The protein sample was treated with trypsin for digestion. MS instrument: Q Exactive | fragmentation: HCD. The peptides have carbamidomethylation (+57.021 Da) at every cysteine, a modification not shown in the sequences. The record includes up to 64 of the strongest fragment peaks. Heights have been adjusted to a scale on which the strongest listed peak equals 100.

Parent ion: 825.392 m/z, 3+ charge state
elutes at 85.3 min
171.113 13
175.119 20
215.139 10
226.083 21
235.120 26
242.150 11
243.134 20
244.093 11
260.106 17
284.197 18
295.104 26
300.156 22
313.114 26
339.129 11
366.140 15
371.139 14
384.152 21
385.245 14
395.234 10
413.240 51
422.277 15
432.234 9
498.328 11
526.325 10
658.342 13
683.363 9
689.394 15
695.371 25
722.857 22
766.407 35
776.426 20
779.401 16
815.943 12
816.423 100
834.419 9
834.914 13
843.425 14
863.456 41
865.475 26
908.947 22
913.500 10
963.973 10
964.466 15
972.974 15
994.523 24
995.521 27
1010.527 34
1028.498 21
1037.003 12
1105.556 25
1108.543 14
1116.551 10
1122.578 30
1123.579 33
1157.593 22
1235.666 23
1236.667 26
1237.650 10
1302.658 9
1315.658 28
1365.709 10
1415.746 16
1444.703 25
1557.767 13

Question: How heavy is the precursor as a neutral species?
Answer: Subtract 1.00728 from the m/z and multiply the result by 3: 2473.154 Da.

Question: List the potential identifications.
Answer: ENSAQQMQIEGTFFSSGETVKR
Conf.: very strong

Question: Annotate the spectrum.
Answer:
175.119 y1
226.083 b2-H2O
244.093 b2
300.156 IEG internal
313.114 b3-H2O
384.152 b4-H2O
432.234 y8 2+
658.342 y12 2+
689.394 y6
722.857 y13 2+
776.426 y7
779.401 y14 2+
834.419 y15-H2O 2+
834.914 y15-NH3 2+
843.425 y15 2+
863.456 y8
908.947 y16 2+
963.973 y17-H2O 2+
964.466 y17-NH3 2+
972.974 y17 2+
1010.527 y9
1028.498 y18-NH3 2+
1037.003 y18 2+
1157.593 y10
1315.658 y12
1444.703 y13
Likely interfering peptide: LGLEIQEVAGTDFKK, 2+, precursor 824.45. Ions: b2 171.113, b3 284.197, b4 413.240, y3 422.277, b5 526.325, y6 695.371, y7 766.407, y8 865.475, y9 994.523, y10 1122.578, y11 1235.666